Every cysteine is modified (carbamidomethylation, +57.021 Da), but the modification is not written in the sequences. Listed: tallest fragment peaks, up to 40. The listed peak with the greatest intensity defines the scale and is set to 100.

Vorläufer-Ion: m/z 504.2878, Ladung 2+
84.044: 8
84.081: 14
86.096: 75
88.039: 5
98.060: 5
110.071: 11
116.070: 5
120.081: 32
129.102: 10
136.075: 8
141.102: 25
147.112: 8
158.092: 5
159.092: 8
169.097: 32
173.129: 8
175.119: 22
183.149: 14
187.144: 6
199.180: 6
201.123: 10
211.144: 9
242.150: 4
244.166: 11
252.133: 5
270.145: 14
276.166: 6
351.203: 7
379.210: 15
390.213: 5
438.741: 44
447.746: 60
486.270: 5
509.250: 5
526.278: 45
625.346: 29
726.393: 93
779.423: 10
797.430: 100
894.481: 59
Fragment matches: imm(L/I) (86.096) | imm(F) (120.081) | int(PA-CO) (141.102) | y1-NH3 (158.092) | int(PA) (169.097) | int(TV-CO) (173.129) | y1 (175.119) | a2 (183.149) | int(TV) (201.123) | b2 (211.144) | int(PAT-H2O) (252.133) | int(PAT) (270.145) | y3 (379.210) | y7-H2O++ (390.213) | y8-H2O++ (438.741) | y8++ (447.746) | y4-NH3 (509.250) | y4 (526.278) | y5 (625.346) | y6 (726.393) | y7-H2O (779.423) | y7 (797.430) | y8 (894.481)
Shortlist:
#1 IPATVFGFR - very high, 99%
Monoisotopic mass: 1006.5600 Da
Share of listed intensity explained: 85%
Cleavages seen: 7 of 8
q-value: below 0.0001
Protein: AP2 domain transcription factor AP2VIII-4 (AP2VIII4, S8F1W8)
Location: 978-986
Organism: Toxoplasma gondii
Observed mass: 1006.561 Da
Residues the ladder does not order: G7-F8

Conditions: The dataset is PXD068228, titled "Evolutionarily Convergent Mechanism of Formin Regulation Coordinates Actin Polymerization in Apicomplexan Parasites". The specimen is from Toxoplasma gondii ME49. Sample conditions: strain: ME49; extract: in-gel tryptic digest. Proteolytic enzyme: trypsin. The instrument was Orbitrap Eclipse.